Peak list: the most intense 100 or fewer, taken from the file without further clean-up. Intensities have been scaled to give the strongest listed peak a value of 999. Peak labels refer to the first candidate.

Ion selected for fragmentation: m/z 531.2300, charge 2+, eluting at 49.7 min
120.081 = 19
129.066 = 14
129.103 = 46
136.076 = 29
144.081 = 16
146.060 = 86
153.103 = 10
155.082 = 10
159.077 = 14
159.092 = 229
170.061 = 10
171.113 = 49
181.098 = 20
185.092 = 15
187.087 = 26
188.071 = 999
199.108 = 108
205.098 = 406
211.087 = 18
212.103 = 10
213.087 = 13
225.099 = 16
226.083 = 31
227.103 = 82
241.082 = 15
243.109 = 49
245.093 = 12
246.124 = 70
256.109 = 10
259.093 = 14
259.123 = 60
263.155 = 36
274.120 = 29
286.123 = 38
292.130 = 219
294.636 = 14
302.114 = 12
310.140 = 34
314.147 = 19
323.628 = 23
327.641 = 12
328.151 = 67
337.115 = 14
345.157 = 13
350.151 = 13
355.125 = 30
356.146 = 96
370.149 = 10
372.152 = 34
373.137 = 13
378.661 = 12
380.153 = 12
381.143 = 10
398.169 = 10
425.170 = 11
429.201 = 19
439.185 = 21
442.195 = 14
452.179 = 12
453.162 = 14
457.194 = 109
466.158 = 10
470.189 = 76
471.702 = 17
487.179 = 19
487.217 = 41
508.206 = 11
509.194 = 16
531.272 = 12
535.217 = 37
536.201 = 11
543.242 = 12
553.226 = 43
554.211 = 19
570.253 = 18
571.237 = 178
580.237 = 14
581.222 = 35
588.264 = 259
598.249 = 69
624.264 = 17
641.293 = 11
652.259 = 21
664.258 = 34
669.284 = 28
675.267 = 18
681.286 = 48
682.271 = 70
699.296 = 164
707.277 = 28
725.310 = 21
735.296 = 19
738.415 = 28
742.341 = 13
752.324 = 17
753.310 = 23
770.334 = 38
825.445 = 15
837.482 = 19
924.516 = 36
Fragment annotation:
| m/z | ion |
|---|---|
| 205.098 | y1 |
| 292.130 | y2 |
| 199.108 | b2 |
| 328.151 | b3 |
| 457.194 | b4 |
| 571.237 | b5 |
| 699.296 | b6 |
| 770.334 | b7 |
| 187.087 | y1-H2O |
| 274.120 | y2-H2O |
| 345.157 | y3-H2O |
| 181.098 | b2-H2O |
| 310.140 | b3-H2O |
| 439.185 | b4-H2O |
| 553.226 | b5-H2O |
| 554.211 | b5-NH3 |
| 681.286 | b6-H2O |
| 682.271 | b6-NH3 |
| 752.324 | b7-H2O |
| 753.310 | b7-NH3 |
| 171.113 | a2 |
| 429.201 | a4 |
| 543.242 | a5 |
| 742.341 | a7 |
| 314.147 | int(NQA) |
| 355.125 | int(EEN-H2O) |
| 356.146 | int(PEE) |
| 372.152 | int(ENQ) |
| 373.137 | int(EEN) |
| 470.189 | int(PEEN) |
| 598.249 | int(PEENQ) |
| 669.284 | int(PEENQA) |
| 159.092 | imm W |
Putative peptide: TPEENQASW
Confidence: 0.98
Competing matches: none found
PTMs: none | Chemical formula: C45H64N12O18 | Calculated monoisotopic mass: 1060.4462 Da | Matched intensity: 46% | Bonds covered: 7 of 8 | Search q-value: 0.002 | Organism: Homo sapiens | Precursor neutral mass: 1060.445 Da

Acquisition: Organism: Homo sapiens. Sample details: material: lung tumor tissue; clinical group: non-small cell lung carcinoma; extract: MHC class I immunoprecipitation (W6/32), eluted peptides. Was there a digestion step? No, the peptides were measured without protease treatment. Spectra were acquired on orbitrap.